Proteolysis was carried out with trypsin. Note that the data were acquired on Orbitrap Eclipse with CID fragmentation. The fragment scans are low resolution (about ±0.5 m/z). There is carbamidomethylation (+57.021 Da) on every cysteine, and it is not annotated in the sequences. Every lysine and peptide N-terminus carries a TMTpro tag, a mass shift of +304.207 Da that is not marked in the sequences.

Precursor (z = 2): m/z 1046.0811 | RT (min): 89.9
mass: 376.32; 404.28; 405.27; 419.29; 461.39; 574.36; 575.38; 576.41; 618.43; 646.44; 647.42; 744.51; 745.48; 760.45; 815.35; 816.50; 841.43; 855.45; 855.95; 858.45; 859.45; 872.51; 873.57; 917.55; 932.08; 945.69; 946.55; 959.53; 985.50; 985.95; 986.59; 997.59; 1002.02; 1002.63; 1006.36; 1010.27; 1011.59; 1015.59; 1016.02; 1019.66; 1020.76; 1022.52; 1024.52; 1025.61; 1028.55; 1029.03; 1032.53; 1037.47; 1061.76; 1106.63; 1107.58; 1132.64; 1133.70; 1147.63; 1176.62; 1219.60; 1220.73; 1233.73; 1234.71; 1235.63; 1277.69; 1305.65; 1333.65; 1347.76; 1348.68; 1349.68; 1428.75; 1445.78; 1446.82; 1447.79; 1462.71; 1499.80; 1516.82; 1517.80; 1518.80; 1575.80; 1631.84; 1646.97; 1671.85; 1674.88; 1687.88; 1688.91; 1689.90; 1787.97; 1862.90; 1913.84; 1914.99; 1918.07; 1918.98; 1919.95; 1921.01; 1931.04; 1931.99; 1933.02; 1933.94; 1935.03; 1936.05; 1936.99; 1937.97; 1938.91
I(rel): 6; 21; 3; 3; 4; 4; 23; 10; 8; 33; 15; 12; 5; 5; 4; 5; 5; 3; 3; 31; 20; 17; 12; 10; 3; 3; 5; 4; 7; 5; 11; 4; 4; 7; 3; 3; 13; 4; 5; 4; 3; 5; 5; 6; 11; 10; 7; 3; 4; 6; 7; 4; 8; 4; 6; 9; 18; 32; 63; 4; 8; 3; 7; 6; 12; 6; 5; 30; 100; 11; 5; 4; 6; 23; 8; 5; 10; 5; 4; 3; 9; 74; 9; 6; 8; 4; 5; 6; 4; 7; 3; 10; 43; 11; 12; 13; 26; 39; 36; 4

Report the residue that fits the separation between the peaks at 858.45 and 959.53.
For a gap of 101.08, the match is threonine (T), with residue mass 101.05.

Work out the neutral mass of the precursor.
The neutral mass is 2090.148 Da, from (m/z − 1.00728) × 2.

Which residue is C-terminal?
R, that is, arginine.

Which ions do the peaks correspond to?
{"a1": 376.32, "b1": 404.28, "b1 isotope": 405.27, "b2": 461.39, "y5": 574.36, "b3": 575.38, "b3 isotope": 576.41, "a4": 618.43, "b4": 646.44, "b4 isotope": 647.42, "y7": 744.51, "y7 isotope": 745.48, "y8": 815.35, "b6-NH3": 841.43, "y9-NH3": 855.45, "b6": 858.45, "b6 isotope": 859.45, "y9": 872.51, "y9 isotope": 873.57, "b7": 959.53, "y10": 985.50, "b8": 1106.63, "y11": 1132.64, "b9": 1219.60, "y12": 1233.73, "b11": 1347.76, "y13": 1348.68, "y13 isotope": 1349.68, "y14-NH3": 1428.75, "y14": 1445.78, "y15": 1516.82, "b13": 1517.80, "b13 isotope": 1518.80, "y17": 1687.88}

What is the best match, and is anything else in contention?
VGNAPDTFLGAGLQSALR
Certainty: 0.99

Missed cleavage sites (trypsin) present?
There are none.